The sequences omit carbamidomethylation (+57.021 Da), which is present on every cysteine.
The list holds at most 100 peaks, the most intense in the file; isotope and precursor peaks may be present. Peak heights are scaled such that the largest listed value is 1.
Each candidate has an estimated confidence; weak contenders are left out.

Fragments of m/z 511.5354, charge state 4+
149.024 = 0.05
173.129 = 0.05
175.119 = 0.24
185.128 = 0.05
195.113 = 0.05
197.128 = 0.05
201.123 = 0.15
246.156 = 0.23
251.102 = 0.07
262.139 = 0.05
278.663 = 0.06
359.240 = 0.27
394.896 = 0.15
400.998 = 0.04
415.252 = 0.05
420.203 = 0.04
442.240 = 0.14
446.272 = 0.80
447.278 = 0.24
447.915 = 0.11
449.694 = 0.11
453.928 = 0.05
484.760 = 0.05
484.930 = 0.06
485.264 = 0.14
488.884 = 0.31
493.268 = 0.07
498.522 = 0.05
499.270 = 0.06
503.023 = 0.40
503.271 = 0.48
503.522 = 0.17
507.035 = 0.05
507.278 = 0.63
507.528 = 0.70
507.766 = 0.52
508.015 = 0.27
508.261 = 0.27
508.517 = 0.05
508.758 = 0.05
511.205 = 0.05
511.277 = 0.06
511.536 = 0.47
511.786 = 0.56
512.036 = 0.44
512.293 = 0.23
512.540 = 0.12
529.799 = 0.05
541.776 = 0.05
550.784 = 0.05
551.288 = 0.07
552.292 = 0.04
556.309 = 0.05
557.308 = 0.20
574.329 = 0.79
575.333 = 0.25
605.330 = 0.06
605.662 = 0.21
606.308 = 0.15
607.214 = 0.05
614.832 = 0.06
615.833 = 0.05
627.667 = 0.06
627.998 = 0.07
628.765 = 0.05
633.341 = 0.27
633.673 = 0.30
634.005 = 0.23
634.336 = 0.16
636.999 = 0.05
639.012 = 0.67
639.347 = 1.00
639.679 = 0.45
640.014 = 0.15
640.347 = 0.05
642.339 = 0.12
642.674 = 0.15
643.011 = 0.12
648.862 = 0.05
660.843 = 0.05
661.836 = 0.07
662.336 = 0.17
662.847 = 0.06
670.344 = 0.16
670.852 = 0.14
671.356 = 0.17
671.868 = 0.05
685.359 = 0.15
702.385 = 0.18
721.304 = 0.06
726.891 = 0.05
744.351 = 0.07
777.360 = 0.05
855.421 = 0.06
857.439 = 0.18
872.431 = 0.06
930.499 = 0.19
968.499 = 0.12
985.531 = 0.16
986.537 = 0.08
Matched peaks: y(1) 175.12 | y(2) 246.16 | y(3) 359.24 | y(4) 446.27 | y(5) 574.33 | y(6) 702.39 | y(8) 930.50 | y(9)++ 529.80 | y(15)+++ 605.33 | y(16)+++ 639.01 | b(8) 985.53 | b(8)++ 493.27 | b(10)++ 614.83 | b(11)+++ 447.92 | y(5)-H2O++ 278.66 | y(6)-NH3 685.36 | b(7)-NH3 855.42 | b(8)-NH3 968.50 | b(8)-NH3++ 484.76 | b(12)-NH3++ 726.89 | precursor-H2O++++ 507.04 | precursor-NH3++++ 507.28 | precursor++++ 511.54 | int. SI-CO 173.13 | int. IA 185.13 | int. SI 201.12 | y(4) isotope 447.28 | precursor-NH3++++ isotope 507.53 | precursor++++ isotope 511.79 | precursor++++ 2nd isotope 512.04 | y(5) isotope 575.33 | y(16)+++ isotope 639.35 | y(16)+++ 2nd isotope 639.68 | y(16)+++ 3rd isotope 640.01 | b(8) isotope 986.54
Assignment: KTERDELLKDLQQSIAR
P(correct): 99%
Not ruled out: none found
Theoretical neutral mass: 2042.1120 Da | Backbone bonds with an ion: 11 of 16 | Species: Homo sapiens | Stretches of unproven order: E3-L8

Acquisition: Species sampled: Homo sapiens. Conditions of this sample: strain: HEK293T; material: virus-like particles; genotype: GAG-unrelated bait (control). Proteolytic enzyme: trypsin. The fragmentation method was HCD.